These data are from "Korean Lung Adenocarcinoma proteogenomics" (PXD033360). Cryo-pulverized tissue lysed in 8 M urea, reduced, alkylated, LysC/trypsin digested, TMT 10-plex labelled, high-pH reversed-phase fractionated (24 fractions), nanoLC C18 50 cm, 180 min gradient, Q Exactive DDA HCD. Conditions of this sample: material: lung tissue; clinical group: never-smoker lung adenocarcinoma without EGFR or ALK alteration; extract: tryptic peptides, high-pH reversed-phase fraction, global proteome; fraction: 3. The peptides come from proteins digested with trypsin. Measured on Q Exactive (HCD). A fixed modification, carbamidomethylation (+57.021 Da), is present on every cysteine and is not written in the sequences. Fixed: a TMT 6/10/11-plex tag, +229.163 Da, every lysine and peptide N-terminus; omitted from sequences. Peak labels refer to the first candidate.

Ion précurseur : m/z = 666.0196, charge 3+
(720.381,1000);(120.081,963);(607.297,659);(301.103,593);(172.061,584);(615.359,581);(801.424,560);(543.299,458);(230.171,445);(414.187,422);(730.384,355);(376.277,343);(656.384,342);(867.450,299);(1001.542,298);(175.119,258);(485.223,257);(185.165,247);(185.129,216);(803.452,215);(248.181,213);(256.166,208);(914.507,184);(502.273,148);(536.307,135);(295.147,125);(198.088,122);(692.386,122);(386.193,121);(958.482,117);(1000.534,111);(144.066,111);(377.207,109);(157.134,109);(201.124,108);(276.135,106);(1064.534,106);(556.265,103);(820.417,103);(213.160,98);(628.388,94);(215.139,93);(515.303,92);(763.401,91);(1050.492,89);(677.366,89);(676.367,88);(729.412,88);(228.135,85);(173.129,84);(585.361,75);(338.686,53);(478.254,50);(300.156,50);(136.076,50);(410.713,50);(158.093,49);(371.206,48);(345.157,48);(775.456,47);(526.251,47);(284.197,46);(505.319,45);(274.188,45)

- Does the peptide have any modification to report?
  Yes; oxidation on M1.

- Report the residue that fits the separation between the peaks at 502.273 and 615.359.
  The gap equals 113.086 and corresponds to leucine or isoleucine (L/I), which has a residue mass of 113.084.

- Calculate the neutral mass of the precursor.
  Mass (neutral) 1995.037 Da, computed as (m/z − 1.00728) × 3.

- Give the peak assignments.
  120.081: imm F, 157.134: internal-LA-CO, 158.093: y1-NH3, 173.129: internal-SL-CO, 175.119: y1, 185.129: internal-LA, 201.124: internal-SL, 228.135: internal-LN, 230.171: whole tag, 274.188: y2, 276.135: internal-FQ, 300.156: internal-LAD, 371.206: y3-NH3, 377.207: b1, 478.254: b2, 502.273: y4, 543.299: b3-CH4SO, 607.297: b3, 615.359: y5, 656.384: b4-CH4SO, 692.386: a4, 720.381: b4, 730.384: y6, 801.424: y7, 803.452: b5-CH4SO, 867.450: b5, 914.507: y8, 1001.542: y9, 1064.534: b7-H2O

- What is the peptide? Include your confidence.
  M(+15.99)TELFQSLADLNNVR
Match confidence: firm

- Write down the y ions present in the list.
  y1, y2, y4, y5, y6, y7, y8 and y9.

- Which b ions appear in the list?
  b1, b2, b3, b4 and b5.

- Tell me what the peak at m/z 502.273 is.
  m/z 502.273 is labelled y4, which refers to the last 4 residues (NNVR), charge 1+.

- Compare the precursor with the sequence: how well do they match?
  Theoretical m/z 666.0172; mass error +3.6 ppm.